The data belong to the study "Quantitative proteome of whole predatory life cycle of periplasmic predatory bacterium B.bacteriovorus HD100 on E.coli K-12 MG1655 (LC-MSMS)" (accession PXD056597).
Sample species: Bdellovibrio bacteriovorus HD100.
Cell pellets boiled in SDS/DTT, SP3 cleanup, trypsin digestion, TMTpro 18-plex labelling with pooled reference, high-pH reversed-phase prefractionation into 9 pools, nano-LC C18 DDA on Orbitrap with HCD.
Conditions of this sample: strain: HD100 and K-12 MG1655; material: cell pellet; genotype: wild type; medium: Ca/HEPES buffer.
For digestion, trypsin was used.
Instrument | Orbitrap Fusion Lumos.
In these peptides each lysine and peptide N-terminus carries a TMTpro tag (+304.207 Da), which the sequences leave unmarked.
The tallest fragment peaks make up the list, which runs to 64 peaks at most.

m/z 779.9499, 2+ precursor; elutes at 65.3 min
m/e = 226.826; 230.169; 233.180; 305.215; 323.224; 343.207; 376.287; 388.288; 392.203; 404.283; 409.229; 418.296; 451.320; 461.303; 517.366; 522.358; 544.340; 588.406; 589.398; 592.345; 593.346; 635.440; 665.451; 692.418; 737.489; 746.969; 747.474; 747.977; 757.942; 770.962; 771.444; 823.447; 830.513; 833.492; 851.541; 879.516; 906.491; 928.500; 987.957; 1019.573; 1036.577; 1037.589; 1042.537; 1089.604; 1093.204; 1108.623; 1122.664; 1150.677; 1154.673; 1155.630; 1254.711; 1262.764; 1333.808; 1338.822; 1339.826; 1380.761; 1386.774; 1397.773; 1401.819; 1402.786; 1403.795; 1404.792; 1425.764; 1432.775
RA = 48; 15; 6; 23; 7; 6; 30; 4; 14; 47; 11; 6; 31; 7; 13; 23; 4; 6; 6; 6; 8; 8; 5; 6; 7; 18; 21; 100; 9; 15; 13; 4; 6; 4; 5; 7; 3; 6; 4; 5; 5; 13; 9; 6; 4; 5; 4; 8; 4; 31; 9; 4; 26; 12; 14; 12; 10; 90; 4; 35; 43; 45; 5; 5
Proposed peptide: VINTFTGLPHR
Match confidence: probable, 90%
Lower-ranked matches: none in contention
Formula: C65[13C]7H116N18[15N]2O18; Calculated mass: 1557.8952 Da; Mass error: -6.4 ppm; Share of listed intensity explained: 25%; Cleavages seen: 6 of 10; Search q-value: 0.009; Measured neutral mass: 1557.885 Da
Explained peaks:
- 305.215: whole tag
- 376.287: a1
- 392.203: y3-NH3
- 404.283: b1
- 409.229: y3
- 517.366: b2
- 770.962: precursor-H2O^2
- 771.444: precursor-NH3^2
- 879.516: b5
- 928.500: y8
- 1019.573: b7-H2O
- 1037.589: b7
- 1042.537: y9
- 1150.677: b8
- 1155.630: y10